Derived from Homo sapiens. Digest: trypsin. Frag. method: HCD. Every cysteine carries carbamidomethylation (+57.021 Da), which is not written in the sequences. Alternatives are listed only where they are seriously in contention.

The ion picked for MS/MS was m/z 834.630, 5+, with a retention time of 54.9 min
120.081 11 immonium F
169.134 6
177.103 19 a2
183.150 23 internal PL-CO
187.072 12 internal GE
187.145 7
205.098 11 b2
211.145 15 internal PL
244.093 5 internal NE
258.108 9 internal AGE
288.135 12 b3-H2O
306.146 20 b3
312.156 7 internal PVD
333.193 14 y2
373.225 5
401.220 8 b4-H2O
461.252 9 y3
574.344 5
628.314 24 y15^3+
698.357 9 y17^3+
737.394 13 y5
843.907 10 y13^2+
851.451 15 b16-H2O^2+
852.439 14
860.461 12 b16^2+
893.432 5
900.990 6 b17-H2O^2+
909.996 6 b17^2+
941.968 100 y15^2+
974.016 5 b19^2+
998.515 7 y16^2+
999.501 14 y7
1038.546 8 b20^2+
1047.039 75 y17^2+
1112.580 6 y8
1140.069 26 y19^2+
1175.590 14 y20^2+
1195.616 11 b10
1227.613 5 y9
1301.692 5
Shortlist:
* GFTINEYTIRPLGVTGVAGEPLPVDSEKDIFDYIQWK isolated at M+1	90%
Bond coverage: 17 of 36